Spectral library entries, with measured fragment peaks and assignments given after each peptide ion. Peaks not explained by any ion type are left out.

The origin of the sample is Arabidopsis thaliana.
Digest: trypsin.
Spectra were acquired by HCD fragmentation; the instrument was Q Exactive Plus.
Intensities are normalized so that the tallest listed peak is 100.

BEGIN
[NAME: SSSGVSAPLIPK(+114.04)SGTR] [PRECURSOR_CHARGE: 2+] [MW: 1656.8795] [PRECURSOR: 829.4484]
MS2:
175.119	5 <y1>
244.128	4 <internal-SGV>
301.112	5 <b4-18>
319.122	5 <b4>
390.196	10 <a5>
400.182	5 <b5-18>
418.192	5 <b5>
420.221	5 <y4>
487.207	7 <b6-18>
541.816	10 <y9^2>
558.251	9 <b7-18>
576.261	7 <b7>
673.311	4 <b8>
759.409	61 <y6>
786.397	6 <b9>
872.492	9 <y7>
899.475	6 <b10>
1082.629	100 <y9>
1153.660	13 <y10>
1240.701	36 <y11>
END
Conf.: 99%

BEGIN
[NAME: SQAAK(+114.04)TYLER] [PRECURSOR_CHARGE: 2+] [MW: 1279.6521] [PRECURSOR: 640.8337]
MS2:
136.076	81 <Y immonium>
175.118	27 <y1>
216.097	82 <b2>
287.132	50 <b3>
681.355	77 <y5>
923.483	41 <y6>
994.519	45 <y7>
1065.559	100 <y8>
END
Conf.: 99%

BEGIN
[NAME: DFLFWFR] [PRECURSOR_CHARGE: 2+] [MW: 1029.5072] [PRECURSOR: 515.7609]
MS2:
120.080	56 <F immonium>
175.117	17 <y1>
235.106	100 <a2>
263.100	42 <b2>
305.155	8 <y2-17>
322.184	14 <y2>
376.185	11 <b3>
508.263	28 <y3>
655.331	76 <y4>
768.414	65 <y5>
END
Conf.: 98%

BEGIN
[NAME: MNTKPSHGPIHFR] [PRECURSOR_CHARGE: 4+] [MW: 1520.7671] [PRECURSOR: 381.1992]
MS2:
104.053	100 <M immonium>
110.071	73 <H immonium>
120.081	64 <F immonium>
175.118	49 <y1>
230.127	12 <y3^2>
322.186	22 <y2>
335.196	13 <y5^2>
363.706	40 <y6^2>
398.215	16 <internal-IHF>
426.228	13 <y11^3>
432.234	49 <y7^2>
459.246	43 <y3>
464.248	36 <y12^3>
475.751	25 <y8^2>
524.276	88 <y9^2>
572.333	14 <y4>
588.320	28 <y10^2>
669.385	27 <y5>
726.401	52 <y6>
END
Conf.: 99%

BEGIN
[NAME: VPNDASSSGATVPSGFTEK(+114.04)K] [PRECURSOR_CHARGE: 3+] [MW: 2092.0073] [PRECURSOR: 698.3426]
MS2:
120.081	3 <F immonium>
129.102	6 <y1-18>
147.112	4 <y1>
157.097	6 <internal-PS-28>
185.092	6 <internal-PS>
212.102	6 <internal-PN>
230.113	3 <internal-GAT>
242.113	2 <internal-PSG>
327.130	3 <internal-PND>
389.250	10 <y2>
398.166	3 <internal-PNDA>
495.256	4 <y8-18^2>
497.234	4 <b5>
504.261	79 <y8^2>
518.294	3 <y3>
553.795	4 <y9^2>
584.272	4 <b6>
671.302	2 <b7>
740.322	3 <b8-18>
758.332	2 <b8>
766.402	4 <y5>
815.351	9 <b9>
823.430	13 <y6>
886.388	12 <b10>
910.462	18 <y7>
969.426	46 <b11-18>
987.437	13 <b11>
989.503	7 <y8-18>
1007.515	100 <y8>
1068.498	5 <b12-18>
1086.503	6 <b12>
1106.579	3 <y9>
END
Conf.: 98%